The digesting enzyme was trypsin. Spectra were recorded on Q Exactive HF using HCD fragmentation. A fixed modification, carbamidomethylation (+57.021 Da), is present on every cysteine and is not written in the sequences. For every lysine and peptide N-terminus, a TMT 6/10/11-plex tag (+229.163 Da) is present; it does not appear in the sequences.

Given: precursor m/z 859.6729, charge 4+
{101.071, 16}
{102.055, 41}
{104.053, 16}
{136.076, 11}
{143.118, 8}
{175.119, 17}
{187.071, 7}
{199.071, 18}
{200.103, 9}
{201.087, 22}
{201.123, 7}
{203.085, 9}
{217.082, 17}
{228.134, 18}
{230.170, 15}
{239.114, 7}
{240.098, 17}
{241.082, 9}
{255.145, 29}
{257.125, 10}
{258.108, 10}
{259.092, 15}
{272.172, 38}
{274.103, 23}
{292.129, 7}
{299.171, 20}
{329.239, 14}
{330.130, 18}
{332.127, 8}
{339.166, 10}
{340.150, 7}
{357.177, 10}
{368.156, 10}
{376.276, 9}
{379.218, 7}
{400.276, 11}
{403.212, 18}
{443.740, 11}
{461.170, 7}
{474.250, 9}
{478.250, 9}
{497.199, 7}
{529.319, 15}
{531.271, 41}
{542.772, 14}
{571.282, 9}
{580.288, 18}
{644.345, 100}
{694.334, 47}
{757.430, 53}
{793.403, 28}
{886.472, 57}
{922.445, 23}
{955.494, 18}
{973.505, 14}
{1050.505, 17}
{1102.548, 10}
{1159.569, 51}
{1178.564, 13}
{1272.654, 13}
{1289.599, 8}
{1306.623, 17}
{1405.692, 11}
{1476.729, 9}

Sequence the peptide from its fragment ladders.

For precursor m/z 859.6729 and charge 4+: neutral mass 3434.662 Da.

y series, C-terminal end first, starting from the mass of water plus a proton (19.018):
y1 175.119: +156.101 = R
y2 272.172: +97.053 = P
y3 403.212: +131.040 = M
y4 474.250: +71.038 = A
y5 531.271: +57.021 = G
y6 694.334: +163.063 = Y
y7 793.403: +99.069 = V
y8 922.445: +129.042 = E
y9 1050.505: +128.060 = Q
y10 1178.564: +128.059 = Q
y11 1306.623: +128.059 = Q
y12 1405.692: +99.069 = V
y13 1476.729: +71.037 = A
Delta mass, final y ion to intact peptide (MH+): 1958.94 = a gap (residues unknown)

In the b series, reading runs from the N-terminus and begins at a proton (1.007):
b1 329.239: +328.232 = V with the terminal +229.16
b2 400.276: +71.037 = A
b3 529.319: +129.043 = E
b4 644.345: +115.026 = D
b5 757.430: +113.085 = L/I
b6 886.472: +129.042 = E
b7 973.505: +87.033 = S
b8 1102.548: +129.043 = E
b9 1159.569: +57.021 = G
b10 1272.654: +113.085 = L/I

Between the cleavages of b 1272.654 and y 1476.729, by the precursor mass: 687.29 = a gap (residues unknown)

Together the steps give VAEDLESEGL[687.29]AVQQQEVYGAMPR, with each open stretch written as its mass. L stands for leucine or isoleucine, which have the same mass.

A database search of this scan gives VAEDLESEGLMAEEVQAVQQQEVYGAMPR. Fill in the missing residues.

687.29 = MAEEVQ (calculated 687.290)
Its calculated mass is 3434.654 Da, and the precursor gives 3434.662.

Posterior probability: 99%
Identified fragments: {"101.07": "immonium Q", "102.06": "immonium E", "104.05": "immonium M", "136.08": "immonium Y", "175.12": "y(1)", "187.07": "internal EG", "199.07": "internal ES-H2O", "200.10": "internal QA", "201.09": "internal AE", "203.09": "internal MA", "217.08": "internal ES", "228.13": "internal VQ", "230.17": "intact tag", "240.10": "internal QE-H2O", "241.08": "internal EE-H2O", "255.15": "y(2)-NH3", "257.13": "internal QQ", "258.11": "internal QE", "259.09": "internal EE", "272.17": "y(2)", "274.10": "internal SEG", "292.13": "internal YGA", "299.17": "internal VQA", "329.24": "b(1)", "330.13": "internal AEE", "332.13": "internal MAE", "339.17": "internal EVQ-H2O", "357.18": "internal EVQ", "400.28": "b(2)", "403.21": "y(3)", "461.17": "internal MAEE", "474.25": "y(4)", "529.32": "b(3)", "531.27": "y(5)", "644.35": "b(4)", "694.33": "y(6)", "757.43": "b(5)", "793.40": "y(7)", "886.47": "b(6)", "922.45": "y(8)", "955.49": "b(7)-H2O", "973.51": "b(7)", "1050.51": "y(9)", "1102.55": "b(8)", "1159.57": "b(9)", "1178.56": "y(10)", "1272.65": "b(10)", "1289.60": "y(11)-NH3", "1306.62": "y(11)", "1405.69": "y(12)", "1476.73": "y(13)"}